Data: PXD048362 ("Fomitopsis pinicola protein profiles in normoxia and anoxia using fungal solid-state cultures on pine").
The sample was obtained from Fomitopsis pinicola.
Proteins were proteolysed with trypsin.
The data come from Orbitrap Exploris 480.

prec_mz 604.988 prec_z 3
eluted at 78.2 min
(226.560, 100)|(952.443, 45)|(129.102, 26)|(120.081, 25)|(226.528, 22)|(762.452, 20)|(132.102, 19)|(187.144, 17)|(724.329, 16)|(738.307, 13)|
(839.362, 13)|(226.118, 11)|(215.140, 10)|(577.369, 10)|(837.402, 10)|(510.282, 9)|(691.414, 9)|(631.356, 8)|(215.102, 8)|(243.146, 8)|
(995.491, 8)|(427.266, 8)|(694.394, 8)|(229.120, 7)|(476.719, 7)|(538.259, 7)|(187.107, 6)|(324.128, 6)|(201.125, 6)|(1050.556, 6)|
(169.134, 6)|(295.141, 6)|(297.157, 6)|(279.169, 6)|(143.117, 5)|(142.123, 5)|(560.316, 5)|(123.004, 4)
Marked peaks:
132.102	y1 +I
279.169	y2 +F
577.369	y5 +KIG
691.414	y6 +N
762.452	y7 +A
215.140	b2 +LT
538.259	b5 +ADH
724.329	b7 +DA
837.402	b8 +L
952.443	b9 +D
476.719	b9++
187.144	a2
324.128	internal ADH
427.266	internal ANKI
120.081	imm. F
Call: LTADHDALDVANKIGFI [99%]
PTMs: none | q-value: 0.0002 | Stretches of unproven order: L1-T2, A3-H5, D6-A7, K13-G15